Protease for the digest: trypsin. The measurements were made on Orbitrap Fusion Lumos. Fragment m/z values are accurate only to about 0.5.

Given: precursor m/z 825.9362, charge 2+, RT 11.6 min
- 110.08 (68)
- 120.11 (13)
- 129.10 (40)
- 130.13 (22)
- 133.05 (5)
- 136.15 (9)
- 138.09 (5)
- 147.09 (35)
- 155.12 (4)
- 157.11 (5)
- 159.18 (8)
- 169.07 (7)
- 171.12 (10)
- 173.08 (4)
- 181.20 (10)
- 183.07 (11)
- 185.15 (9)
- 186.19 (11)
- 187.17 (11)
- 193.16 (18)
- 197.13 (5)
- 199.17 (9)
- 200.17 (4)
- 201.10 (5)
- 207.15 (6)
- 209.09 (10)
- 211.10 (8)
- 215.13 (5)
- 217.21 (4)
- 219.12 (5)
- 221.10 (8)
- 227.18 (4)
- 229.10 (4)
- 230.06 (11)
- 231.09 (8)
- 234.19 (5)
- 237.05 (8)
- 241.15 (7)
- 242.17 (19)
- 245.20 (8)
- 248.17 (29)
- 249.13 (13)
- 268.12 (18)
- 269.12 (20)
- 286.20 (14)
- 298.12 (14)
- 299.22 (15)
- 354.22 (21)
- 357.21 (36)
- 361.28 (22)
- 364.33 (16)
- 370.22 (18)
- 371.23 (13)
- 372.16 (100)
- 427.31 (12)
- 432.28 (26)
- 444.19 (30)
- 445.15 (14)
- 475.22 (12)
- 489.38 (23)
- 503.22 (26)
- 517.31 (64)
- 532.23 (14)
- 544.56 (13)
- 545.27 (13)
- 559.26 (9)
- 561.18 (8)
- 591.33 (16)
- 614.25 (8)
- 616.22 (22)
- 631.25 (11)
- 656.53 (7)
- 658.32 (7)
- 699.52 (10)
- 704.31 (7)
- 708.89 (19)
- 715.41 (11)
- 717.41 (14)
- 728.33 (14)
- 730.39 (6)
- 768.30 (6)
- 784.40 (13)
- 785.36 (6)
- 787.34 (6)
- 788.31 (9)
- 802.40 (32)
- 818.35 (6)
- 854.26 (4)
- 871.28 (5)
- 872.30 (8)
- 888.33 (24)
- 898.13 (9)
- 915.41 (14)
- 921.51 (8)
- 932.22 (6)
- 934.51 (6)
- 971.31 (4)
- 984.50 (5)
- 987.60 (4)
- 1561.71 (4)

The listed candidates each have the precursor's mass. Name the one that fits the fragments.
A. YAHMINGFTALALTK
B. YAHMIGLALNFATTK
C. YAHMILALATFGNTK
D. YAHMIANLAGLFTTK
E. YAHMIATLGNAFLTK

Chosen: A (YAHMINGFTALALTK).

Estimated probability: 99%
Assignments: 110.08 Imm-H; 120.11 Imm-F; 129.10 y1-H2O+; 147.09 y1+; 207.15 a2+; 217.21 b2-H2O+; 230.06 y2-H2O+; 248.17 y2+; 354.22 b3-H2O+; 361.28 y3+; 372.16 b3+; 432.28 y4+; 475.22 a4+; 503.22 b4+; 545.27 y5+; 616.22 b5+; 708.89 y13++; 717.41 y7+; 730.39 b6+; 787.34 b7+; 921.51 y9+; 934.51 b8+